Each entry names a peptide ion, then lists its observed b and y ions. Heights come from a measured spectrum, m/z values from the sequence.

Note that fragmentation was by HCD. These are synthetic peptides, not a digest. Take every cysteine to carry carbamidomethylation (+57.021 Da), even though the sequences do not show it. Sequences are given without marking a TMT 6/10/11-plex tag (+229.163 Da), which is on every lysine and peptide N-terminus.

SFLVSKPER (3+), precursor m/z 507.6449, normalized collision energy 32
175.119: 6874 <y1>
317.202: 937 <b1>
379.740: 312 <y4 2+>
401.214: 1875 <y3>
423.256: 625 <y5 2+>
464.271: 1562 <b2>
472.790: 625 <y6 2+>
529.332: 937 <y7 2+>
560.860: 9687 <b6 2+>
577.355: 2500 <b3>
602.866: 1562 <y8 2+>
673.908: 9999 <b8 2+>
676.423: 1250 <b4>
763.455: 312 <b5>
845.504: 625 <y5>
944.573: 312 <y6>

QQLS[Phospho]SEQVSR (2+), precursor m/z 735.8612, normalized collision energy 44
175.119: 9999 <y1>
262.151: 2600 <y2>
353.180: 1100 <y6 2+>
358.229: 6899 <b1>
361.219: 1300 <y3>
486.287: 5698 <b2>
489.278: 3300 <y4>
599.371: 1500 <b3>
618.321: 1000 <y5>
705.353: 1400 <y6>

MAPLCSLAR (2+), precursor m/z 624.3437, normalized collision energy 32
175.119: 9301 <y1>
246.156: 500 <y2>
359.240: 400 <y3>
360.197: 200 <y6 2+>
361.211: 7001 <b1>
408.723: 200 <y7 2+>
432.248: 8300 <b2>
444.242: 200 <y8 2+>
446.272: 1100 <y4>
529.301: 400 <b3>
606.303: 500 <y5>
642.385: 3798 <b4>
719.387: 400 <y6>
802.415: 1800 <b5>
816.440: 9999 <y7>
887.477: 7900 <y8>
889.447: 6098 <b6>
1002.531: 3000 <b7>
1073.568: 3601 <b8>

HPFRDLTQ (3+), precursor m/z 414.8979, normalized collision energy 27
147.076: 5497 <y1>
184.118: 1700 <b1 2+>
248.124: 1400 <y2>
367.229: 9198 <b1>
384.229: 400 <b4 2+>
438.732: 3200 <y7 2+>
441.743: 6699 <b5 2+>
498.285: 4499 <b6 2+>
548.809: 9999 <b7 2+>
632.336: 700 <y5>
779.405: 700 <y6>
876.457: 700 <y7>

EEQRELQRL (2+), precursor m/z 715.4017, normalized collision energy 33
288.203: 339 <y2>
359.213: 847 <b1>
416.262: 508 <y3>
471.778: 1864 <y7 2+>
488.255: 1864 <b2>
529.346: 1356 <y4>
536.299: 2373 <y8 2+>
571.804: 339 <b7 2+>
616.314: 170 <b3>
649.854: 9999 <b8 2+>
772.415: 339 <b4>
901.458: 508 <b5>
942.548: 508 <y7>
1071.591: 170 <y8>
1142.600: 339 <b7>

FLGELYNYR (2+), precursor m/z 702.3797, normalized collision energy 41
175.119: 5600 <y1>
338.182: 1600 <y2>
377.239: 5497 <b1>
452.225: 900 <y3>
490.323: 2099 <b2>
547.344: 2400 <b3>
615.289: 900 <y4>
676.387: 9999 <b4>
728.373: 2300 <y5>
789.471: 4099 <b5>
857.415: 300 <y6>
914.437: 1600 <y7>
952.534: 900 <b6>
1027.521: 1700 <y8>
1066.577: 700 <b7>

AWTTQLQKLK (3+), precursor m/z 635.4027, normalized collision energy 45
301.207: 9999 <b1>
376.276: 5898 <y1>
487.287: 4499 <b2>
489.360: 3999 <y2>
588.334: 3798 <b3>
689.382: 2199 <b4>
708.424: 600 <b8 2+>
709.461: 800 <y8 2+>
817.441: 3899 <b5>
846.618: 1200 <y3>
930.525: 2099 <b6>
1058.583: 1000 <b7>
1087.760: 800 <y5>

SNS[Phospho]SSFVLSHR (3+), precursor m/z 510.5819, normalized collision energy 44
156.593: 300 <y2 2+>
175.119: 9999 <y1>
200.109: 200 <y3 2+>
256.651: 300 <y4 2+>
312.178: 1400 <y2>
317.202: 2700 <b1>
399.210: 6201 <y3>
431.245: 3501 <b2>
512.294: 7900 <y4>
611.362: 4399 <y5>
758.431: 1200 <y6>
845.463: 400 <y7>

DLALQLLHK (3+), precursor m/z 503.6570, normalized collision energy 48
257.171: 2600 <y2 2+>
345.197: 3401 <b1>
376.276: 5898 <y1>
458.281: 4599 <b2>
513.335: 3100 <y2>
529.318: 9999 <b3>
626.419: 600 <y3>
642.402: 3100 <b4>
739.503: 100 <y4>
770.461: 1500 <b5>
883.545: 100 <b6>